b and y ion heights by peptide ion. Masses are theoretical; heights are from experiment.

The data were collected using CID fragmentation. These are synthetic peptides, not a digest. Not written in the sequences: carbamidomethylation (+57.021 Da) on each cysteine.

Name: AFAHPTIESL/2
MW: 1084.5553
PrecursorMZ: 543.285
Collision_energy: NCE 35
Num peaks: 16
219.11 330 b2
348.18 80 y3
369.70 20 b7(2+)
398.71 20 y7(2+)
427.21 120 b4
434.22 60 b8(2+)
461.26 30 y4
477.74 559 b9(2+)
507.77 40 y9(2+)
524.26 20 b5
625.31 60 b6
659.36 130 y6
738.39 380 b7
796.42 40 y7
867.44 999 b8
954.47 340 b9

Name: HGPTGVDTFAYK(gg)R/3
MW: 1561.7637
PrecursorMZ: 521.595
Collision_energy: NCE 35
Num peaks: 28
175.12 50 y1
195.09 10 b2
275.14 50 b6(2+)
290.66 90 y3(2+)
326.18 160 y4(2+)
332.66 20 b7(2+)
383.18 320 b8(2+)
393.19 40 b4
399.72 300 y5(2+)
417.26 270 y2
450.21 300 b5
456.71 240 b9(2+)
492.23 250 b10(2+)
507.75 110 y7(2+)
549.28 200 b6
573.76 40 b11(2+)
580.32 839 y3
651.36 999 y4
664.30 250 b7
684.85 90 y11(2+)
694.83 60 b12(2+)
713.36 70 y12(2+)
765.35 390 b8
798.43 180 y5
899.47 30 y6
912.42 140 b9
983.46 100 b10
1146.52 30 b11

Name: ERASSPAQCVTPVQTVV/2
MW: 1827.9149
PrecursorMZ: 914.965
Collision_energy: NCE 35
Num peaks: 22
446.26 80 y4
531.25 60 b5
543.75 10 b10(2+)
628.30 40 b6
642.38 290 y6
699.34 40 b7
743.43 250 y7
756.37 50 b14(2+)
806.89 150 b15(2+)
827.40 150 b8
842.50 150 y8
856.43 999 b16(2+)
987.43 40 b9
1002.53 80 y9
1086.50 270 b10
1187.55 569 b11
1201.62 10 y11
1298.68 40 y12
1383.67 50 b13
1385.71 20 y13
1511.73 40 b14
1612.77 20 b15

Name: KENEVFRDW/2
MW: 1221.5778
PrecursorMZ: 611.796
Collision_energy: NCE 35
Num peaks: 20
205.10 70 y1
258.14 30 b2
320.12 30 y2
372.19 20 b3
426.21 50 y6(2+)
452.24 80 b7(2+)
476.23 110 y3
483.23 50 y7(2+)
501.23 190 b4
509.75 999 b8(2+)
547.75 140 y8(2+)
600.30 70 b5
623.29 300 y4
722.36 310 y5
747.37 40 b6
851.40 120 y6
903.47 30 b7
965.45 440 y7
1018.50 130 b8
1094.49 509 y8

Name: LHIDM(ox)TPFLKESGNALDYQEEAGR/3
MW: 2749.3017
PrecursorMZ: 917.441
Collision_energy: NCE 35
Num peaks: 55
303.18 30 y3
345.16 20 y6(2+)
364.23 60 b3
432.22 60 y4
479.26 70 b4
484.21 20 y8(2+)
486.24 20 b8(2+)
540.75 10 y9(2+)
542.78 20 b9(2+)
561.26 100 y5
576.27 20 y10(2+)
606.83 20 b10(2+)
626.30 40 b5
633.29 30 y11(2+)
661.80 20 y12(2+)
671.35 70 b11(2+)
689.32 90 y6
705.32 40 y13(2+)
714.86 90 b12(2+)
727.34 140 b6
743.37 100 b13(2+)
769.84 40 y14(2+)
800.40 90 b14(2+)
824.40 80 b7
833.89 170 y15(2+)
835.91 200 b15(2+)
852.38 320 y7
890.43 200 y16(2+)
892.46 250 b16(2+)
949.97 160 b17(2+)
963.96 20 y17(2+)
967.41 370 y8
971.47 80 b8
1012.49 260 y18(2+)
1031.50 40 b18(2+)
1063.01 90 y19(2+)
1080.50 320 y9
1084.55 200 b9
1095.53 80 b19(2+)
1136.53 260 y20(2+)
1151.53 150 y10
1160.05 60 b20(2+)
1194.04 280 y21(2+)
1212.64 40 b10
1224.57 90 b21(2+)
1250.59 999 y22(2+)
1260.09 60 b22(2+)
1265.58 60 y11
1288.60 30 b23(2+)
1319.12 20 y23(2+)
1322.60 110 y12
1341.69 20 b11
1409.63 110 y13
1538.67 60 y14
1666.77 10 y15

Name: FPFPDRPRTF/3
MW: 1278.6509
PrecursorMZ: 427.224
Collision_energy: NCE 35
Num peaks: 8
245.13 70 b2
338.70 80 y5(2+)
392.20 20 b3
444.74 280 y7(2+)
518.27 749 y8(2+)
557.79 20 b9(2+)
566.80 999 y9(2+)
604.28 10 b5

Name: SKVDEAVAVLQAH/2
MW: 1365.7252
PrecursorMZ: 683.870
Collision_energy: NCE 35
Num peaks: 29
216.13 110 b2
227.11 120 y2
315.20 140 b3
355.17 130 y3
369.22 10 y7(2+)
430.23 200 b4
450.25 20 b9(2+)
468.26 599 y4
469.26 130 y9(2+)
506.79 20 b10(2+)
559.27 190 b5
567.32 420 y5
570.82 20 b11(2+)
576.31 20 y11(2+)
606.34 30 b12(2+)
630.31 330 b6
638.36 999 y6
640.35 180 y12(2+)
729.38 559 b7
737.43 490 y7
800.41 380 b8
808.47 509 y8
899.48 669 b9
937.51 290 y9
1012.57 300 b10
1052.54 579 y10
1140.63 180 b11
1151.61 659 y11
1211.66 420 b12

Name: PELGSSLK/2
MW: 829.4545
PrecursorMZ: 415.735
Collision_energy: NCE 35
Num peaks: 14
147.11 40 y1
227.10 460 b2
260.20 20 y2
302.69 10 y6(2+)
340.19 120 b3
347.23 20 y3
397.21 60 b4
434.26 20 y4
484.24 10 b5
491.28 310 y5
571.27 10 b6
604.37 999 y6
684.36 20 b7
733.41 250 y7

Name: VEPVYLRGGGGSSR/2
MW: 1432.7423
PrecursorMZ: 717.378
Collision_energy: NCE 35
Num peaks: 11
463.23 10 y5
505.26 10 y10(2+)
520.25 10 y6
577.27 130 y7
588.30 20 b5
603.32 999 y12(2+)
630.32 10 b13(2+)
667.84 20 y13(2+)
701.39 10 b6
857.49 40 b7
1259.64 20 b13

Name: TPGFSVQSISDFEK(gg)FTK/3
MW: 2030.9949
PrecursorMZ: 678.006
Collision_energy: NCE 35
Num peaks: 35
199.11 33 b2
248.16 111 y2
256.13 33 b3
319.19 22 y4(2+)
395.23 222 y3
403.20 155 b4
457.24 344 y6(2+)
490.23 55 b5
514.76 167 y7(2+)
558.27 566 y8(2+)
589.30 189 b6
614.81 178 y9(2+)
637.37 488 y4
658.33 100 y10(2+)
717.36 333 b7
722.36 89 y11(2+)
766.41 533 y5
771.89 133 y12(2+)
804.39 422 b8
815.41 433 y13(2+)
819.39 78 b14(2+)
888.94 89 y14(2+)
892.93 178 b15(2+)
913.48 355 y6
917.47 766 b9
943.45 178 b16(2+)
965.98 144 y16(2+)
1004.50 133 b10
1028.50 411 y7
1115.54 999 y8
1119.53 278 b11
1228.62 33 y9
1266.60 33 b12
1315.65 67 y10
1395.64 55 b13

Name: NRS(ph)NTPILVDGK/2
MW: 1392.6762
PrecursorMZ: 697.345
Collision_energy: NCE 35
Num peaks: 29
204.13 100 y2
271.15 140 b2
319.16 190 y3
322.70 20 y6(2+)
371.23 20 y7(2+)
418.23 100 y4
421.75 30 y8(2+)
432.19 100 b7(2+)
438.15 50 b3
478.77 20 y9(2+)
488.73 40 b8(2+)
531.31 340 y5
538.27 40 b9(2+)
552.19 30 b4
562.27 10 y10(2+)
595.78 90 b10(2+)
624.29 150 b11(2+)
640.32 999 y11(2+)
644.40 50 y6
653.24 240 b5
741.45 240 y7
842.50 40 y8
863.38 979 b7
956.54 80 y9
976.46 90 b8
1075.53 240 b9
1123.54 40 y10
1190.56 270 b10
1247.58 40 b11

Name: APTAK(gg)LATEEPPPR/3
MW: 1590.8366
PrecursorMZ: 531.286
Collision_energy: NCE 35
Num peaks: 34
169.10 20 b2
175.12 20 y1
185.12 20 y3(2+)
233.64 340 y4(2+)
270.14 30 b3
272.17 50 y2
298.16 20 y5(2+)
341.18 20 b4
348.71 20 b6(2+)
362.68 30 y6(2+)
369.22 120 y3
384.22 50 b7(2+)
413.21 80 y7(2+)
434.75 30 b8(2+)
448.73 50 y8(2+)
466.28 999 y4
499.27 130 b9(2+)
505.27 20 y9(2+)
563.79 490 b10(2+)
583.32 70 b5
595.32 180 y5
612.32 60 b11(2+)
626.34 70 y10(2+)
660.84 10 b12(2+)
661.86 60 y11(2+)
696.40 80 b6
712.38 120 y12(2+)
724.36 70 y6
767.44 70 b7
825.41 40 y7
868.49 30 b8
896.45 10 y8
997.53 20 b9
1126.57 60 b10

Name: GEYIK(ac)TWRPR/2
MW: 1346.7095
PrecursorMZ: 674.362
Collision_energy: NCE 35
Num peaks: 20
272.17 180 y2
350.13 150 b3
358.20 10 y5(2+)
367.69 10 b6(2+)
428.27 30 y3
443.26 50 y6(2+)
463.22 50 b4
499.80 70 y7(2+)
581.33 999 y8(2+)
587.31 10 b9(2+)
614.35 80 y4
633.32 40 b5
645.85 30 y9(2+)
715.40 120 y5
734.37 20 b6
885.51 100 y6
920.45 20 b7
998.59 20 y7
1076.55 260 b8
1173.61 40 b9

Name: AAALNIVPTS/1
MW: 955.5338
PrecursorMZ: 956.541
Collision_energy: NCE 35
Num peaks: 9
327.20 25 b4
403.22 25 y4
441.25 38 b5
554.33 152 b6
630.35 13 y6
653.40 999 b7
743.43 13 y7
750.45 25 b8
851.50 114 b9